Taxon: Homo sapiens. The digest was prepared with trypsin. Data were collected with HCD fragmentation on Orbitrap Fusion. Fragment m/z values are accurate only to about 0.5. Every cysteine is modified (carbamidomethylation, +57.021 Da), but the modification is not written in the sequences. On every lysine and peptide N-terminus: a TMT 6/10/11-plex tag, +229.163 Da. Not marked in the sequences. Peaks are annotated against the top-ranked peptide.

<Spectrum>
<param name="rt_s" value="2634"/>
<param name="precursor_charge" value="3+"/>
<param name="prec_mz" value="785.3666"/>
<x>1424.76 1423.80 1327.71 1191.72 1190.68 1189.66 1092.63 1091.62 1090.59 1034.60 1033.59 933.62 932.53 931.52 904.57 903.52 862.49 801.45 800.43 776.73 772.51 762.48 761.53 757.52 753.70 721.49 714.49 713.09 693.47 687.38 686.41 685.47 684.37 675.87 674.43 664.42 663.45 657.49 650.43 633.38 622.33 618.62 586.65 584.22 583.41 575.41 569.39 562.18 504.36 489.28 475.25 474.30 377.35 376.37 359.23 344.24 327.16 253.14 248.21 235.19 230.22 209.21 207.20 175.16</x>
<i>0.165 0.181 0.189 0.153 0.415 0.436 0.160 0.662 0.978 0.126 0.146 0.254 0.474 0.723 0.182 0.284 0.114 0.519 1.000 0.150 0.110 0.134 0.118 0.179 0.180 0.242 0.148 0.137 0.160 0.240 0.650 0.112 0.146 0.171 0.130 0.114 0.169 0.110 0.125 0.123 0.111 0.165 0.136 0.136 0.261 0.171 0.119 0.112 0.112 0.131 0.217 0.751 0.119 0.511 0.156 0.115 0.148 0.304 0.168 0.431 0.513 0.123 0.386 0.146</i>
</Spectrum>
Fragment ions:
- y1, 175.16
- b1, 359.23
- b2, 474.30
- b2 iso1, 475.25
- y6, 504.36
- y7, 575.41
- b8^2+, 583.41
- b4, 686.41
- b4 iso1, 687.38
- y8, 761.53
- b5, 800.43
- b5 iso1, 801.45
- y9, 862.49
- a6, 903.52
- b6, 931.52
- b6 iso1, 932.53
- y11 or b18^2+, 1033.59
- y12 or b20^2+, 1090.59
- y13, 1189.66
- y15, 1423.80
- y15 iso1, 1424.76
Ranked matches:
1. EDPDNMPHVGGNTWAGGTGGR (99%)
Modifications: only the fixed ones
Monoisotopic mass: 2353.0708 Da
Intensity explained: 48%
Backbone bonds with an ion: 11 of 20
Source protein: von Willebrand factor A domain-containing protein 8 (VWA8, A3KMH1)
Residues: 1556-1576
Observed mass: 2353.078 Da